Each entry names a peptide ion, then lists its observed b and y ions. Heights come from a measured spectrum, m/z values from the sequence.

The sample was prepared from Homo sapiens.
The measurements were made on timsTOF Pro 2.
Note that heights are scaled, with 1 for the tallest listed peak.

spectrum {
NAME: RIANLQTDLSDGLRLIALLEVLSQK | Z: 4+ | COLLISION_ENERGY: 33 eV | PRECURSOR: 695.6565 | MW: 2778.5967
m/z,INTENSITY,annotation
455.272,0.46,b4
456.749,0.69,b8(2+)
475.287,0.45,y4
574.356,0.51,y5
696.415,0.55,b6
703.398,0.34,y6
816.483,0.29,y7
833.965,0.38,b15(2+)
834.506,1.00,y15(2+)
878.022,0.52,y16(2+)
890.507,0.49,b16(2+)
929.567,0.21,y8
982.568,0.86,b18(2+)
}

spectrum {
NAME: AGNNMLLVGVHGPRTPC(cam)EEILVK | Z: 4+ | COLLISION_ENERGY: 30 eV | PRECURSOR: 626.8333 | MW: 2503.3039
m/z,INTENSITY,annotation
357.152,0.35,b4
472.349,0.03,y4
488.192,0.45,b5
553.792,0.06,b11(2+)
582.303,0.35,b12(2+)
601.276,0.21,b6
622.837,0.27,y10(2+)
671.363,0.33,y11(2+)
699.874,0.41,y12(2+)
730.435,0.23,y6
759.404,0.34,b15(2+)
768.404,0.85,y13(2+)
813.429,0.40,b8
817.938,0.25,y14(2+)
846.448,1.00,y15(2+)
870.450,0.24,b9
895.983,0.36,y16(2+)
952.525,0.40,y17(2+)
1009.067,0.48,y18(2+)
1016.988,0.45,b19(2+)
1073.530,0.17,b20(2+)
1074.587,0.17,y19(2+)
1163.599,0.17,b12
1398.741,0.09,y12
}

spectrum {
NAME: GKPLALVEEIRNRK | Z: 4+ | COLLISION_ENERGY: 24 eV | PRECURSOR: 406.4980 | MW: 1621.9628
m/z,INTENSITY,annotation
396.261,0.13,b4
408.246,0.30,y6(2+)
417.257,0.20,y3
467.298,0.58,b5
472.767,0.26,y7(2+)
522.301,1.00,y8(2+)
578.844,0.19,y9(2+)
580.382,0.12,b6
614.362,0.25,y10(2+)
670.904,0.46,y11(2+)
815.485,0.11,y6
944.527,0.20,y7
}

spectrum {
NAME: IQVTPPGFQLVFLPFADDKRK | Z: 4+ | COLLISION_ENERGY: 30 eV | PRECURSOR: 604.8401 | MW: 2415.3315
m/z,INTENSITY,annotation
242.150,0.27,b2
341.218,0.34,b3
431.309,0.38,y3
442.266,0.67,b4
488.764,0.79,y8(2+)
539.319,0.19,b5
545.306,0.50,y9(2+)
546.336,0.20,y4
618.840,0.48,y10(2+)
661.363,0.53,y5
668.375,1.00,y11(2+)
693.393,0.42,b7
724.917,0.43,y12(2+)
732.400,0.28,y6
788.946,0.12,y13(2+)
840.461,0.17,b8
879.468,0.26,y7
939.517,0.20,y16(2+)
968.520,0.28,b9
976.521,0.99,y8
988.044,0.34,y17(2+)
1089.605,0.22,y9
1236.674,0.11,y10
1335.742,0.20,y11
}